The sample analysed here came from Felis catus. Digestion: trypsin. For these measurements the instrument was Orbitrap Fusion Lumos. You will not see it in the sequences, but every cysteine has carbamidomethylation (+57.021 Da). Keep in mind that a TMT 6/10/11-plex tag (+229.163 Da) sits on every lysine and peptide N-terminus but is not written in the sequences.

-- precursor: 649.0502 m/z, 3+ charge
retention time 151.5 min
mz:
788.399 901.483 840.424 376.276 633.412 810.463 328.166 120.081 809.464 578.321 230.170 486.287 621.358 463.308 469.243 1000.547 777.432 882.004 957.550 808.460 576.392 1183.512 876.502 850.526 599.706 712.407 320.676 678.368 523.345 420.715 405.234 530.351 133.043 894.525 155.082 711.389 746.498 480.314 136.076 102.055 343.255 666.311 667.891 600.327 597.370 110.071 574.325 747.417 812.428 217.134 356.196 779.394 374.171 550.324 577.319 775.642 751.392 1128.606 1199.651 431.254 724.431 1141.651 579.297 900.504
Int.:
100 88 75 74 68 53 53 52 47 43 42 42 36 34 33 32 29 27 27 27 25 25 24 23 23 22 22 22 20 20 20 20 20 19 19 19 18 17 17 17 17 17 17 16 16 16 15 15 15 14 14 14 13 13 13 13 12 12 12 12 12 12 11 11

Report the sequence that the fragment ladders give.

The precursor is at m/z 649.0502, its charge is 3+, and its neutral mass is 1944.129 Da.

In the y series, reading runs from the C-terminus and begins at water plus a proton (19.018):
y1 376.276: +357.258 = K(+229.16)
y2 463.308: +87.032 = S
y3 576.392: +113.084 = L/I
y4 633.412: +57.020 = G
y5 746.498: +113.086 = L/I
What remains between the final y ion and the whole peptide (MH+)? 1198.64 = a gap, not read here

Start at 1.007 (a proton) and follow the b series from the N-terminus:
b 788.399: +787.392 = a gap, not read here
b 901.483: +113.084 = L/I
b 1000.547: +99.064 = V
b 1128.606: +128.059 = Q
b 1199.651: +71.045 = A

What the steps support is {787.392}LVQALGLSK; they leave the rest open. I and L are not distinguished.

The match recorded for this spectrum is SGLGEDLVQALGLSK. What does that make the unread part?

- [TMT6plex]-SGLGED: calculated 787.391, observed 787.392
The whole peptide comes to 1944.130 Da, against 1944.129 measured.

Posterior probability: 0.99
Interpreted peaks: 102.055 -> imm(E), 230.170 -> intact tag, 376.276 -> y(1), 463.308 -> y(2), 576.392 -> y(3), 633.412 -> y(4), 746.498 -> y(5), 788.399 -> b(6), 901.483 -> b(7), 1000.547 -> b(8), 1128.606 -> b(9), 1199.651 -> b(10)